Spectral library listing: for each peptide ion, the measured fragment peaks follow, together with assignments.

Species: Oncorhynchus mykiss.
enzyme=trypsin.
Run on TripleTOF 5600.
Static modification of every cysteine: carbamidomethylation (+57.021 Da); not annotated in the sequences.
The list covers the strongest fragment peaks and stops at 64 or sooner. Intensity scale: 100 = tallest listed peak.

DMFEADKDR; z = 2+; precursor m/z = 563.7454
[207.106,4]
[219.082,47] = a2
[244.139,4]
[247.075,40] = b2
[249.124,13]
[251.114,5]
[253.107,4]
[258.100,4]
[273.123,5] = y2-NH3
[277.121,14]
[279.107,10]
[290.144,9] = y2
[338.146,14]
[394.141,9] = b3
[418.238,41] = y3
[430.219,7]
[440.704,31] = y7 2+
[451.237,9]
[506.237,20] = y8 2+
[516.236,7] = y4-NH3
[523.171,9]
[533.263,27] = y4
[546.293,11]
[554.746,13] = prec-H2O 2+
[587.275,7] = y5-NH3
[604.305,100] = y5
[605.299,7]
[674.383,5]
[706.322,7]
[709.268,7]
[715.338,18] = y6-H2O
[733.339,93] = y6
[770.412,5]
[838.395,5]
[856.343,4]
[863.390,7] = y7-NH3
[880.415,95] = y7
[890.407,4]
[904.405,4]
[952.357,11] = b8
[956.519,5]
[980.462,4]
[1011.442,4] = y8
[1212.358,2]
[1290.567,2]
[1363.677,2]
Match probability: 99%

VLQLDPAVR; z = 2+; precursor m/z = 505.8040
[201.125,3]
[202.102,2]
[213.162,7] = b2
[214.147,2]
[214.172,5]
[221.127,3]
[225.126,5]
[242.145,6]
[252.127,3]
[257.170,3]
[258.097,3]
[272.176,6]
[274.187,4] = y2
[275.126,6]
[279.134,8]
[288.205,4]
[324.134,5]
[341.224,20] = b3
[390.722,15] = y7-H2O 2+
[399.732,6] = y7 2+
[425.257,7] = y4-NH3
[437.231,5]
[442.276,100] = y4
[531.281,5]
[542.243,4]
[557.305,25] = y5
[569.320,4] = b5
[608.780,5]
[609.296,5]
[622.307,4]
[670.392,64] = y6
[671.385,4]
[694.365,9]
[770.346,5]
[780.457,5]
[781.417,13] = y7-NH3
[783.405,5]
[795.360,5]
[798.444,72] = y7
[841.421,5]
[882.414,2]
[894.534,2]
[911.510,4]
[911.562,2]
[942.471,4]
[943.508,3]
[952.449,3]
[988.473,2]
[1040.473,3]
[1045.588,2]
[1061.501,4]
[1079.521,4]
[1079.584,2]
Match probability: 99%